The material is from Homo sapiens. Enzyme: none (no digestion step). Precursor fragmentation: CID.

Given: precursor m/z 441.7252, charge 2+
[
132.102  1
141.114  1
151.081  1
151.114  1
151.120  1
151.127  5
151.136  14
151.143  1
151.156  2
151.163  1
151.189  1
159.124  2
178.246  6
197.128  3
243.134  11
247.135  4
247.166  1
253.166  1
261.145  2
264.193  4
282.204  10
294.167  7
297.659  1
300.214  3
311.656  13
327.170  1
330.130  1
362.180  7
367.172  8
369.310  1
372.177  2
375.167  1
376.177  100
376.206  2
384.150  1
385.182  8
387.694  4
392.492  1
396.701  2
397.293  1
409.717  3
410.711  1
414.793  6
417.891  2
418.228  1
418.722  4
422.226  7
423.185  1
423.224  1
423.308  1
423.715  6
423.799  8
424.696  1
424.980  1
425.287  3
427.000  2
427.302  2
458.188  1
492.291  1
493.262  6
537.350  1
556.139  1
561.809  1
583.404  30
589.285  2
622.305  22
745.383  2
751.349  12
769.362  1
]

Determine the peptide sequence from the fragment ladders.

Since the precursor at m/z 441.7252 has charge 2+, its neutral mass is 881.436 Da.

The y ions, taken from the C-terminus, build up from water plus a proton (19.018):
y1 132.102: +113.084 = L/I
y2 261.145: +129.043 = E
y(n) 589.285: +328.140 = a stretch that the mass alone does not identify
y(n) 745.383: +156.098 = R
The gap from the last y ion to the whole peptide (MH+) is 137.06, which corresponds to H

b ions, from the N-terminus, starting at a proton (1.007):
b2 294.167: +293.160 = a gap that could be H + R
b(n) 422.226: +128.059 = a gap that could be Q, or A + G
b(n) 493.262: +71.036 = A
b(n) 622.305: +129.043 = E
b(n) 751.349: +129.044 = E
What is left from the last b ion to MH+ less water: 113.08 = L/I

Result: HR<gap 128.059>AEEL, incomplete where a mass is shown. L = Leu or Ile.

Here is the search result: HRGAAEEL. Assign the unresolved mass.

128.059 Da is GA, whose residues add up to 128.059.
Total: 881.436 Da calculated, 881.436 Da from the precursor.

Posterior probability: 99%
Ion assignments: 132.10 (y1); 243.13 (y2-H2O); 247.14 (b5++); 261.15 (y2); 294.17 (b2); 311.66 (b6++); 330.13 (internal AEE); 367.17 (b7-H2O++); 372.18 (y3-H2O); 376.18 (b7++); 422.23 (b4); 493.26 (b5); 589.29 (y6); 622.31 (b6); 745.38 (y7); 751.35 (b7)